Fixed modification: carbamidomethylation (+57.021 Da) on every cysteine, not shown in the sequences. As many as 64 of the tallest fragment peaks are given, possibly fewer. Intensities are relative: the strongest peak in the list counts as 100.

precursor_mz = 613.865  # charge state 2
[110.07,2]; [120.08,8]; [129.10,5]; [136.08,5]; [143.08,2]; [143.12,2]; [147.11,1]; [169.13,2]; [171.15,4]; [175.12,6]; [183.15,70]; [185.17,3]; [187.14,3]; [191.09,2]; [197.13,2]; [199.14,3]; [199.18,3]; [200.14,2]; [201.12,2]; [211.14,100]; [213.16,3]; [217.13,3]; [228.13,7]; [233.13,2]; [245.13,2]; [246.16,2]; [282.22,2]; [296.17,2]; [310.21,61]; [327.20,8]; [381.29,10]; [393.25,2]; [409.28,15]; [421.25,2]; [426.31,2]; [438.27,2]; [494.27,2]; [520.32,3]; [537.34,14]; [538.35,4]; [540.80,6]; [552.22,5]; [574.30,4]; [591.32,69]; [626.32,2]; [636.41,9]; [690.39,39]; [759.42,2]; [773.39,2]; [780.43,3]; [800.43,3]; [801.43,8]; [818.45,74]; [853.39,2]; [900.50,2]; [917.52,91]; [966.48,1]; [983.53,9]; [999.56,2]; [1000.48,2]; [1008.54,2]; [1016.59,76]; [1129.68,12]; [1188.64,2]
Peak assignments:
* 175.12 = y1+
* 246.16 = y2+
* 494.27 = y4+
* 591.32 = y5+
* 296.17 = y5++
* 690.39 = y6+
* 818.45 = y7+
* 917.52 = y8+
* 1016.59 = y9+
* 1129.68 = y10+
* 211.14 = b2+
* 310.21 = b3+
* 409.28 = b4+
* 537.34 = b5+
* 636.41 = b6+
* 574.30 = y5-NH3+
* 800.43 = y7-H2O+
* 801.43 = y7-NH3+
* 999.56 = y9-NH3+
* 520.32 = b5-NH3+
* 183.15 = a2+
* 282.22 = a3+
* 381.29 = a4+
* 169.13 = internal VP-CO
* 171.15 = internal VV-CO
* 185.17 = internal LV-CO
* 197.13 = internal VP
* 199.14 = internal VV
* 200.14 = internal VQ-CO
* 213.16 = internal LV
* 228.13 = internal VQ
* 327.20 = internal VVQ
* 120.08 = immonium F
First choice: PLVVQVPTFAR
Probability correct: 0.99
Mods: none
Calculated mass: 1225.7183 Da
Bond coverage: 9 of 10
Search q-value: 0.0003
Neutral mass: 1225.715 Da
Order not shown by the fragments: T8-F9

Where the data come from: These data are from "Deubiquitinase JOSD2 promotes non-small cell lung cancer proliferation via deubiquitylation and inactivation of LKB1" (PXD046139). This one is from Homo sapiens. The study asks how the deubiquitinase JOSD2 promotes non-small cell lung cancer growth, and it identifies LKB1 as a substrate whose kinase activity JOSD2 suppresses. Sample details: material: cell lysate affinity pull-down. Proteolytic enzyme: trypsin. Data were collected with HCD fragmentation on Q Exactive Plus.